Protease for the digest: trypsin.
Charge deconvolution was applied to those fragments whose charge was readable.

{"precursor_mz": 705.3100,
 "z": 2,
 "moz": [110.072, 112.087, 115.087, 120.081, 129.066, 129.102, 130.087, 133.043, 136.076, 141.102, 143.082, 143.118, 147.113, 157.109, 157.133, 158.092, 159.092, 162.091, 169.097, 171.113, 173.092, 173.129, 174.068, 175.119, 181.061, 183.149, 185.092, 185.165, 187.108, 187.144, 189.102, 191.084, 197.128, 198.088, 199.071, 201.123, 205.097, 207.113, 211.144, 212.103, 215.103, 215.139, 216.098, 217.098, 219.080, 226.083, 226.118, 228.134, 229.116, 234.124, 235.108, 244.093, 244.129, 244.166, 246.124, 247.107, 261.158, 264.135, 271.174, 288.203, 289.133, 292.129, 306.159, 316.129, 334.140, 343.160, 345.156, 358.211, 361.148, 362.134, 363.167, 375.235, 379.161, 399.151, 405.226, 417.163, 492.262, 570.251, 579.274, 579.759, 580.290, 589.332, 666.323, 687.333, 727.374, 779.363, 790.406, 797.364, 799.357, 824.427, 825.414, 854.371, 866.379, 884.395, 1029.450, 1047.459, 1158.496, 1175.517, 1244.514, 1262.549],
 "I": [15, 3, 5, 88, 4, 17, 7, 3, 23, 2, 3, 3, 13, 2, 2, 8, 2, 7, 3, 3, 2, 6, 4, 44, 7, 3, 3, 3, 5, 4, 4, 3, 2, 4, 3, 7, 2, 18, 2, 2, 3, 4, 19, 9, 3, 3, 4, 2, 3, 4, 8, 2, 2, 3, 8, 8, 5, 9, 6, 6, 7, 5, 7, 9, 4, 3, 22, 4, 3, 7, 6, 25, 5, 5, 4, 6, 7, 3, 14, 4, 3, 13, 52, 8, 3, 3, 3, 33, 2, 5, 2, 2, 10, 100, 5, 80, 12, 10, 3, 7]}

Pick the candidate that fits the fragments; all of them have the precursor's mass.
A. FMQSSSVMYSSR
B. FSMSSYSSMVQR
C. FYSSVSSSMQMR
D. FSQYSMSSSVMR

Final answer: D, FSQYSMSSSVMR. The counts of b and y ions that match are 2 for A, 4 for B, 3 for C and 12 for D.

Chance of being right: 99%
Fragment annotation: 112.087 is imm. R-NH3 | 120.081 is imm. F | 136.076 is imm. Y | 157.109 is y1-H2O+ | 158.092 is y1-NH3+ | 169.097 is int(SV-H2O) | 175.119 is y1+ | 187.108 is int(SV) | 191.084 is int(SM-CO) | 198.088 is int(SQ-H2O) | 207.113 is a2+ | 216.098 is int(SQ) | 217.098 is b2-H2O+ | 219.080 is int(SM) | 235.108 is b2+ | 264.135 is int(QY-CO) | 289.133 is y2-NH3+ | 292.129 is int(QY) | 306.159 is y2+ | 345.156 is b3-H2O+ | 361.148 is int(SQY-H2O) | 363.167 is b3+ | 379.161 is int(SQY) | 405.226 is y3+ | 492.262 is y4+ | 666.323 is y6+ | 797.364 is y7+ | 866.379 is y8-H2O+ | 884.395 is y8+ | 1029.450 is y9-H2O+ | 1047.459 is y9+ | 1158.496 is y10-NH3+ | 1175.517 is y10+ | 1262.549 is y11+